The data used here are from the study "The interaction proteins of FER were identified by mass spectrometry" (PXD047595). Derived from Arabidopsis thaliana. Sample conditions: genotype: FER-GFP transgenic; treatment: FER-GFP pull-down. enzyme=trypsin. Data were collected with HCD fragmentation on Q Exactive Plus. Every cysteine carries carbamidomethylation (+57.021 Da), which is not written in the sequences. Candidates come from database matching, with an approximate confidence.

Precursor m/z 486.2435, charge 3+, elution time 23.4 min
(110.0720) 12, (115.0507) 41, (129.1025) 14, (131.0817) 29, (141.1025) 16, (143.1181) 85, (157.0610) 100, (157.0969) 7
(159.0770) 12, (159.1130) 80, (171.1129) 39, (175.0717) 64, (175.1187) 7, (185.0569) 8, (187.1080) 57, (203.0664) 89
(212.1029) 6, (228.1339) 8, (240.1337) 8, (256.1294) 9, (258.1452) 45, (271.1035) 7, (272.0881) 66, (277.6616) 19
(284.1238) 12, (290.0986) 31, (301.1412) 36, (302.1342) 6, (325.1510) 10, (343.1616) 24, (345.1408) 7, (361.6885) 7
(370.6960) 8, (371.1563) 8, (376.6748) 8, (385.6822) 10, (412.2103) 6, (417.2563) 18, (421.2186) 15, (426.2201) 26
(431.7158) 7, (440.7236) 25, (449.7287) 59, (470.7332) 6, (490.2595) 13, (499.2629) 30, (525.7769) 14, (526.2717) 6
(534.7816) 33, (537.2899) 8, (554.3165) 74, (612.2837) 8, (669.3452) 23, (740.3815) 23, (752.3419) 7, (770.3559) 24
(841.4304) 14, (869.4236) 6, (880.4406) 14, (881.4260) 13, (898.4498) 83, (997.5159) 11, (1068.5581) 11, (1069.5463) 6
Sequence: SDSVAVGTADHNRK - confident, 99%
Modified residues: none
Molecular formula: C58H97N21O23
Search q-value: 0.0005
Observed mass: 1455.709 Da
Termini: one end was not made by the enzyme
Matched peaks: y3 = 417.2563; y4 = 554.3165; y4²⁺ = 277.6616; y5 = 669.3452; y6 = 740.3815; y6²⁺ = 370.6960; y7 = 841.4304; y7²⁺ = 421.2186; y8 = 898.4498; y8²⁺ = 449.7287; y9 = 997.5159; y9²⁺ = 499.2629; y10 = 1068.5581; y10²⁺ = 534.7816; b2 = 203.0664; b3 = 290.0986; y1-H2O = 129.1025; y4-NH3 = 537.2899; y6-H2O²⁺ = 361.6885; y7-H2O²⁺ = 412.2103; y8-H2O = 880.4406; y8-NH3 = 881.4260; y8-H2O²⁺ = 440.7236; y9-H2O²⁺ = 490.2595; y10-H2O²⁺ = 525.7769; y10-NH3²⁺ = 526.2717; b2-H2O = 185.0569; b3-H2O = 272.0881; b4-H2O = 371.1563; a2 = 175.0717; int. GT-CO = 131.0817; int. VA-CO = 143.1181; int. VG = 157.0969; int. GT = 159.0770; int. SV-CO = 159.1130; int. VA = 171.1129; int. SV = 187.1080; int. AVG = 228.1339; int. SVA-H2O = 240.1337; int. SVA = 258.1452; int. DSV-H2O = 284.1238; int. DSV = 302.1342; int. GTAD = 345.1408; imm H = 110.0720